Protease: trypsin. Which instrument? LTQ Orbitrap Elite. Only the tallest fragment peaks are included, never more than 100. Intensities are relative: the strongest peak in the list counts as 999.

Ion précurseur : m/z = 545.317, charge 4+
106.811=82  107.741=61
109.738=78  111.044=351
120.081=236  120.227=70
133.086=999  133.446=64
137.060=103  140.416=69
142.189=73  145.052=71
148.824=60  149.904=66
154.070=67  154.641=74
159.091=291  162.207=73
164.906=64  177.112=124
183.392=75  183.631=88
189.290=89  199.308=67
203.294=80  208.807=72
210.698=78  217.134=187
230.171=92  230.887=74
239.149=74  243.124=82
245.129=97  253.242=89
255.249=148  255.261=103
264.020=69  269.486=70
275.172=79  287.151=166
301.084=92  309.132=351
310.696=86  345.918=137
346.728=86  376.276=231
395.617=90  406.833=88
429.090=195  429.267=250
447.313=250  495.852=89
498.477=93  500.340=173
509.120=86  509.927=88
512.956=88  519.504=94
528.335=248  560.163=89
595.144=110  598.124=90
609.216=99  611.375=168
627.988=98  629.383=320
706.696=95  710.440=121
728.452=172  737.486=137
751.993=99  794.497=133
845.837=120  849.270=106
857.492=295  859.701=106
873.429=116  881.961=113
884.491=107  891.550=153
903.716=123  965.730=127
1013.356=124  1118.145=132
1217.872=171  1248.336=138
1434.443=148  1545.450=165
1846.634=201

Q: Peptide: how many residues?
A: Peptide length = 16 residues.

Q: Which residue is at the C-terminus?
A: Lysine, K.

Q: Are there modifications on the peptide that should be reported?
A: Yes, the following: a TMT 6/10/11-plex tag on the N-terminus and a TMT 6/10/11-plex tag on K16.

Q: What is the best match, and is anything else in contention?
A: [TMT6plex]-AAGVTVEPFWPSLFAK[TMT6plex]
Confidence: 0.99

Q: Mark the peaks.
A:
376.276  y1
447.313  y2
794.497  y5
891.550  y6
429.267  b3
528.335  b4
629.383  b5
728.452  b6
857.492  b7
611.375  b5-H2O
710.440  b6-H2O
500.340  a4
120.081  imm F
159.091  imm W
230.171  intact tag

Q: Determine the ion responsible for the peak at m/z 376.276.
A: The ion observed at m/z 376.276 is y1. It represents the last residue (K), charge 1+.